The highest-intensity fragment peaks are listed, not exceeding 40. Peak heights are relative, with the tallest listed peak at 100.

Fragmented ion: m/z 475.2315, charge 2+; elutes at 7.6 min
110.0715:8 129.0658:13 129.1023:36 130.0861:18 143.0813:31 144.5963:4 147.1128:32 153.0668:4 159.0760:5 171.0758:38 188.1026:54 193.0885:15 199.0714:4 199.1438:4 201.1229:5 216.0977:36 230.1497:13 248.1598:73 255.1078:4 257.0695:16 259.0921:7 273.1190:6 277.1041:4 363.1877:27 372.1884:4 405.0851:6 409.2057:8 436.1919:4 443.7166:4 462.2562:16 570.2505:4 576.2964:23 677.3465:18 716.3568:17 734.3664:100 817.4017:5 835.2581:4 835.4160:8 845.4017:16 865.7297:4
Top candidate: NTGTNVDTK
Assignment confidence: secure
Mods: none | Formula: C37H64N12O17 | Precursor mass error: -2.9 ppm | Cleavages seen: 8 of 8 | Residues whose order the peaks leave open: none
Ions assigned:
110.0715 8 n/a
129.0658 13 n/a
129.1023 36 y1-H2O
130.0861 18 y1-NH3
143.0813 31 n/a
144.5963 4 n/a
147.1128 32 y1
153.0668 4 n/a
159.0760 5 TG internal
171.0758 38 n/a
188.1026 54 a2
193.0885 15 n/a
199.0714 4 b2-NH3
199.1438 4 n/a
201.1229 5 n/a
216.0977 36 b2
230.1497 13 y2-H2O
248.1598 73 y2
255.1078 4 b3-H2O
257.0695 16 n/a
259.0921 7 n/a
273.1190 6 b3
277.1041 4 n/a
363.1877 27 y3
372.1884 4 GTNV internal
405.0851 6 n/a
409.2057 8 y8-H2O(2+)
436.1919 4 n/a
443.7166 4 n/a
462.2562 16 y4
570.2505 4 b6-NH3
576.2964 23 y5
677.3465 18 y6
716.3568 17 y7-H2O
734.3664 100 y7
817.4017 5 y8-H2O
835.2581 4 n/a
835.4160 8 y8
845.4017 16 n/a
865.7297 4 n/a

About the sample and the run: This one is from Homo sapiens. The fragmentation method was HCD.